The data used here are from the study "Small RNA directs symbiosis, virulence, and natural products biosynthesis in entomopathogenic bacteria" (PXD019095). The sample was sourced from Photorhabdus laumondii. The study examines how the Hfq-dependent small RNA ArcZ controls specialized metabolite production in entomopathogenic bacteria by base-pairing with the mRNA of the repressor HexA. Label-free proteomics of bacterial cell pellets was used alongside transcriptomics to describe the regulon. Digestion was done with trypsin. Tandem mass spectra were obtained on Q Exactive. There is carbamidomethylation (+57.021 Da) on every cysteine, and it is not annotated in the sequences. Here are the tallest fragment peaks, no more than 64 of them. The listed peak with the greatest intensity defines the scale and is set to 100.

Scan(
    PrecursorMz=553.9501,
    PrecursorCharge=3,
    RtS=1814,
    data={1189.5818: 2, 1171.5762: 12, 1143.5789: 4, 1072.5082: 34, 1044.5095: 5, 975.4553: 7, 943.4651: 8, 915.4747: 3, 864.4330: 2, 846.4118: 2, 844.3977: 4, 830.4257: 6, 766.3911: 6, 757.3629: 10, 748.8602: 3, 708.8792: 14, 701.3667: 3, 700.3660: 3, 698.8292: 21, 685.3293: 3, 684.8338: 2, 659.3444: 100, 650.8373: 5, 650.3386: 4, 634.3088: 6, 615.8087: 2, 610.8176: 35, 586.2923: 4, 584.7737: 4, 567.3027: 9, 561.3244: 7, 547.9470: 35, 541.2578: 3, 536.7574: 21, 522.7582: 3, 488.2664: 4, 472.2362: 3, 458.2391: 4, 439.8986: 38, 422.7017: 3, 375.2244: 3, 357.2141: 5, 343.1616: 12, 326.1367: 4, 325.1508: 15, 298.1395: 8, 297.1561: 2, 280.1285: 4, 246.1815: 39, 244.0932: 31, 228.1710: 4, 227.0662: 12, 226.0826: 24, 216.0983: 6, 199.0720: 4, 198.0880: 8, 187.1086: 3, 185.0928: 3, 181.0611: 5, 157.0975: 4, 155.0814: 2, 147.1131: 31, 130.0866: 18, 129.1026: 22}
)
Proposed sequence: QDVPSFRPGDSVEVK
Confidence in the match: near certain
Alternatives: none in contention
Mods: none | Elemental formula: C72H114N20O25 | Precursor error: +1.2 ppm | Explained intensity: 77% | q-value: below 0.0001 | Protein's organism: Photorhabdus laumondii | Observed mass: 1658.828 Da | Order taken from the database: F6-D10, S11-V12
Annotated peaks: 147.1131: y1 +K | 246.1815: y2 +V | 375.2244: y3 +E | 561.3244: y5 +SV | 567.3027: y10++ | 610.8176: y11++ +S | 659.3444: y12++ +P | 439.8986: y12+++ | 708.8792: y13++ +V | 766.3911: y14++ +D | 244.0932: b2 +QD | 343.1616: b3 +V | 757.3629: b14++ | 129.1026: y1-H2O | 130.0866: y1-NH3 | 228.1710: y2-H2O | 357.2141: y3-H2O | 650.3386: y12-H2O++ | 650.8373: y12-NH3++ | 700.3660: y13-NH3++ | 226.0826: b2-H2O | 227.0662: b2-NH3 | 325.1508: b3-H2O | 326.1367: b3-NH3 | 541.2578: b10-H2O++ | 584.7737: b11-H2O++ | 634.3088: b12-H2O++ | 698.8292: b13-H2O++ | 748.8602: b14-NH3++ | 216.0983: a2 | 547.9470: precursor-H2O+++ | 830.4257: precursor++ | 155.0814: PG internal | 157.0975: PS-CO internal | 185.0928: PS internal | 187.1086: SV internal | 488.2664: PSFR internal